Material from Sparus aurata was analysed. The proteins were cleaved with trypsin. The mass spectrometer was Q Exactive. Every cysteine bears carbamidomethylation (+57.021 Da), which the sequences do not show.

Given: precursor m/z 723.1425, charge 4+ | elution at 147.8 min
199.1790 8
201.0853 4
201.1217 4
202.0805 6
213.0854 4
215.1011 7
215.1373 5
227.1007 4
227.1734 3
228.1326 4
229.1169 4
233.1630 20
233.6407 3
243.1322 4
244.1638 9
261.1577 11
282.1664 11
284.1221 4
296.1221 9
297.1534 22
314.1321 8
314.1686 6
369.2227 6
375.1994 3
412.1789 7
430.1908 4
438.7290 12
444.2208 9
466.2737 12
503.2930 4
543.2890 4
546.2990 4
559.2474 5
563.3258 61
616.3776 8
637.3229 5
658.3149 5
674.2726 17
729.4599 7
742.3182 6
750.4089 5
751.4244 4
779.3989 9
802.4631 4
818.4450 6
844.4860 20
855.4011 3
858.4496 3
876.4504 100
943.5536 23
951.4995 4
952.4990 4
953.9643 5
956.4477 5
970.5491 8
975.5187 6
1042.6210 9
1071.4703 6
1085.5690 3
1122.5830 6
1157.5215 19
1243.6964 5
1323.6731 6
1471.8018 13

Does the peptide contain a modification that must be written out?
No, none to report.

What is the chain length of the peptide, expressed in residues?
Residues: 27.

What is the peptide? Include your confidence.
* KFIGGIIDVVSNIDPAQFVPSEPPPPR (99%)

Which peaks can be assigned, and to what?
  199.1790 internal-II-CO
  201.1217 internal-ID-CO
  202.0805 internal-SN
  213.0854 internal-DP
  215.1011 internal-DV
  227.1007 internal-EP
  227.1734 internal-II
  228.1326 internal-NI
  229.1169 internal-ID
  233.1630 internal-FI-CO
  233.6407 y4++
  261.1577 internal-FI
  282.1664 y5++
  284.1221 internal-DPA
  296.1221 internal-PSE-H2O
  297.1534 internal-PAQ
  314.1321 internal-PSE
  314.1686 internal-DVV
  369.2227 y3
  375.1994 internal-QFV
  412.1789 internal-DPAQ
  430.1908 internal-SNID
  438.7290 y8++
  444.2208 internal-PAQF
  466.2737 y4
  503.2930 b5
  543.2890 internal-PAQFV
  546.2990 y5-NH3
  563.3258 y5
  616.3776 b6
  729.4599 b7
  779.3989 y7
  844.4860 b8
  876.4504 y8
  943.5536 b9
  975.5187 y9
  1042.6210 b10
  1122.5830 y10
  1243.6964 b12
  1471.8018 b14

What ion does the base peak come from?
m/z 876.4504 is labelled y8, which refers to the last 8 residues (PSEPPPPR), charge 1+.

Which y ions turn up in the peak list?
y3, y4, y5, y7, y8, y9 and y10.